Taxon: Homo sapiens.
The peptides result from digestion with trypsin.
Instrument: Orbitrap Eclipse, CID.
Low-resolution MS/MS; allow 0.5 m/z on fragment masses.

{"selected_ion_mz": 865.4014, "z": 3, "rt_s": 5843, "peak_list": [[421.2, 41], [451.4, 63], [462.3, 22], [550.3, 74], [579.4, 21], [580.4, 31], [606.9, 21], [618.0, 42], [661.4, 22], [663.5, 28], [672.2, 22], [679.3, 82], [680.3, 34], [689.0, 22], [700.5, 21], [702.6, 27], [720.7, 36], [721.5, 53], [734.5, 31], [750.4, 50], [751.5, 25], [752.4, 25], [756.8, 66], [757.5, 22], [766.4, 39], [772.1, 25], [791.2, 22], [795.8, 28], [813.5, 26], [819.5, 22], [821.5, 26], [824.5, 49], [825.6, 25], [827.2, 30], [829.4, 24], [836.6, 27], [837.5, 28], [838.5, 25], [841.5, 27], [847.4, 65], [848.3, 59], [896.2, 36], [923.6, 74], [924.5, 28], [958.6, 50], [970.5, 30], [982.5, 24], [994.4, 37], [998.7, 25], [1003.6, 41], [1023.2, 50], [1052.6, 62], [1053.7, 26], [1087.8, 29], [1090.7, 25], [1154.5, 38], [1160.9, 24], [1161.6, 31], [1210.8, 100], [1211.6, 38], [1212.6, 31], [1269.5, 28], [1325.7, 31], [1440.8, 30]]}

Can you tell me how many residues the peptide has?
It contains 19 residues.

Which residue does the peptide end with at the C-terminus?
Arginine (R)

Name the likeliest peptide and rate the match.
[TMTpro]-LMAGFVEC[Carbamidomethyl]LDC[Carbamidomethyl]EDAEEFVR
Confidence in the match: very strong

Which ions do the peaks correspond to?
b18++ 1210.8 | y5 679.3 | b6 923.6 | y4 550.3 | b7 1052.6 | b15++ 1023.2 | y6 750.4 | b14++ 958.6 | b5 824.5 | y3 421.2 | y9 1154.5 | y8 994.4 | y5 isotope 680.3 | b9 1325.7 | b10 1440.8 | b16++ 1087.8 | b9++ 663.5 | y10 1269.5 | b6 isotope 924.5 | y13++ 836.6 | b7 isotope 1053.7 | y6 isotope 751.5 | y12++ 772.1 | b5 isotope 825.6 | b17++ 1160.9 | b6++ 462.3 | y5-H2O 661.4 | b8++ 606.9

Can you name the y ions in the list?
y3, y4, y5, y6, y8, y9, y10, y12 and y13.

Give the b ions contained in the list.
b5, b6, b7, b8, b9, b10, b14, b15, b16, b17 and b18.